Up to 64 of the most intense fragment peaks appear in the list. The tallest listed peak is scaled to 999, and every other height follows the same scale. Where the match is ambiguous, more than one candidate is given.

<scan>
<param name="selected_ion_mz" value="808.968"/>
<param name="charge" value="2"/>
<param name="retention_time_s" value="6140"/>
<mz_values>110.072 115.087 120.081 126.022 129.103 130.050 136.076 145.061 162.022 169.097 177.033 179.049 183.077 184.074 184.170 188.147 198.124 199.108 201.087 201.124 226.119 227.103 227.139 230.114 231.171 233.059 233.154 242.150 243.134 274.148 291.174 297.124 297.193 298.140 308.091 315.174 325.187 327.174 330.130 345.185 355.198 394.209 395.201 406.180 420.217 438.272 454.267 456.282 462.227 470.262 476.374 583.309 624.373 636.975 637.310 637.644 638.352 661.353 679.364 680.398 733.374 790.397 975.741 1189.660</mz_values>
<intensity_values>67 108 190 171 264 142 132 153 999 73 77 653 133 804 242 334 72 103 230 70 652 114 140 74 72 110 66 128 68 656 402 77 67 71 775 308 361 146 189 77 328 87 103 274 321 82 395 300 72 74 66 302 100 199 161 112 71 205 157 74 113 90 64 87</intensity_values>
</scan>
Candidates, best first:
1) ELAPQVLLEPAPQVL | 0.75
2) EPAPQVLLELAPQVL | 0.10
The fragments do not clearly separate these candidates.
Measured neutral mass: 1615.921 Da
Matched peaks for the leading candidate: 231.171 -> y(2) | 456.282 -> y(4) | 624.373 -> y(6) | 243.134 -> b(2) | 638.352 -> b(6) | 438.272 -> y(4)-H2O

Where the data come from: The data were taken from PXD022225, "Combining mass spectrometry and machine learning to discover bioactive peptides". The sample material stems from Mus musculus. Heat-stabilized tissue extracted with 0.5% acetic acid or 6 M urea, 10 kDa MWCO filtration, C8 StageTips, no reduction/alkylation; nano-LC C18 160 min gradient on Q Exactive/QE HF, top6 HCD DDA. Sample conditions: material: liver; strain: C57BL/KS; genotype: Lepr db/+; health: lean control; time: age 15 weeks. The peptides were not produced by a protease digestion step. Peptide fragmentation: HCD.